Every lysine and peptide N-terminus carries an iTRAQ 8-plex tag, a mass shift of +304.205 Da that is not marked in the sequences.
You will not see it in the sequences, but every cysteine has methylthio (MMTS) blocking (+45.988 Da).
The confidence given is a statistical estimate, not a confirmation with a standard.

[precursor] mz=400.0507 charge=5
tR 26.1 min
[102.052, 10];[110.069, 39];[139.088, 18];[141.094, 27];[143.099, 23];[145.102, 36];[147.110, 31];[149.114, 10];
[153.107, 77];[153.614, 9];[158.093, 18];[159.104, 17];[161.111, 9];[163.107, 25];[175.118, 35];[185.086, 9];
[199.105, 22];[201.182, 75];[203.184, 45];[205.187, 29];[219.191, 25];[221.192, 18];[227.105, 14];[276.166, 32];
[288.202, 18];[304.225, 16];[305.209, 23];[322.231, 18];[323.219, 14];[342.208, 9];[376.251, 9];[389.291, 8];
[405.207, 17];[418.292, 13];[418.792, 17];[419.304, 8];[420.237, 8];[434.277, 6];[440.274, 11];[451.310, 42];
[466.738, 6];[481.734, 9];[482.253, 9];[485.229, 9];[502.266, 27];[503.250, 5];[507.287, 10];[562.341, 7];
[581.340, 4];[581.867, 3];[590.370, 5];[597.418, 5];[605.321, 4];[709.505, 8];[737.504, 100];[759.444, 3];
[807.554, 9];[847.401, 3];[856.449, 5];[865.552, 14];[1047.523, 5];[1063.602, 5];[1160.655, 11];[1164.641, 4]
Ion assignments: 158.093 y1-17, 175.118 y1, 276.166 y2, 405.207 y3, 418.792 b2^2+, 485.229 y4-17, 502.266 y4, 737.504 b1, 1063.602 y6, 1160.655 y7
ID: KVPEKPETR
Match confidence: firm
Chemical formula: C68[13C]21H154N23[15N]3O24
Calculated mass: 1995.2245 Da
Intensity explained: 23%
Cleavages seen: 7 of 8
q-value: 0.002
Taxon: Homo sapiens
Observed mass: 1995.217 Da
Residues the ladder does not order: E4-K5

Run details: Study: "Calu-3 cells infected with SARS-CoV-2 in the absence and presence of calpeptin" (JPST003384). In terms of species, the sample is from Homo sapiens. Sample details: strain: Calu-3; material: cells. The digest was prepared with trypsin. Instrument used: TripleTOF 5600.